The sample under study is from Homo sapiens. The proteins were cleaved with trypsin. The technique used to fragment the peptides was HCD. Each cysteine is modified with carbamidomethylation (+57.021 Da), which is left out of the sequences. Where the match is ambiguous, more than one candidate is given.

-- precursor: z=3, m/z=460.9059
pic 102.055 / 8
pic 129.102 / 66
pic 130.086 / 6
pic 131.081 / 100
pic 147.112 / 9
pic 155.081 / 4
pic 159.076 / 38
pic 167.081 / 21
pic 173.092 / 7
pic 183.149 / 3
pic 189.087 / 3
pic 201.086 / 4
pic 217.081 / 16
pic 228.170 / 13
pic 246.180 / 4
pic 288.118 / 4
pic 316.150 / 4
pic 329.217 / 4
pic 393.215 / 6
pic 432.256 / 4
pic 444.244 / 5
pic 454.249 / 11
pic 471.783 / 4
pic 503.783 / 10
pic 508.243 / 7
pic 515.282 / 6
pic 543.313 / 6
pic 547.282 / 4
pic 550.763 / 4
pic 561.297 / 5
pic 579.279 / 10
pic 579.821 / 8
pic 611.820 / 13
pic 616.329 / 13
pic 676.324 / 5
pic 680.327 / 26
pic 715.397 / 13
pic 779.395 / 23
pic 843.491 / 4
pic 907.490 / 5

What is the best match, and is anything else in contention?
SATDVKVTADM[+15.9949]VK
Estimated probability: 0.99

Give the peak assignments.
129.102 → y1-H2O
130.086 → y1-NH3
131.081 → a2
147.112 → y1
155.081 → internal-AT-H2O
159.076 → b2
173.092 → internal-AT
189.087 → internal-TD-CO
217.081 → internal-TD
228.170 → y2-H2O
246.180 → y2
288.118 → internal-ATD
316.150 → internal-TDV
329.217 → y3-CH4SO
393.215 → y3
444.244 → y4-CH4SO
454.249 → y8++
471.783 → y9-CH4SO++
503.783 → y9++
508.243 → y4
515.282 → y5-CH4SO
561.297 → y10++
579.279 → y5
579.821 → y11-CH4SO++
611.820 → y11++
616.329 → y6-CH4SO
680.327 → y6
715.397 → y7-CH4SO
779.395 → y7
843.491 → y8-CH4SO
907.490 → y8

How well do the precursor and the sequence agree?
-0.6 ppm, based on a calculated m/z of 460.9062.

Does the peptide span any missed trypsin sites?
After K6; 1 in total.

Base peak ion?
At m/z 131.081: a2, corresponding to the first 2 residues (SA), charge 1+, minus CO.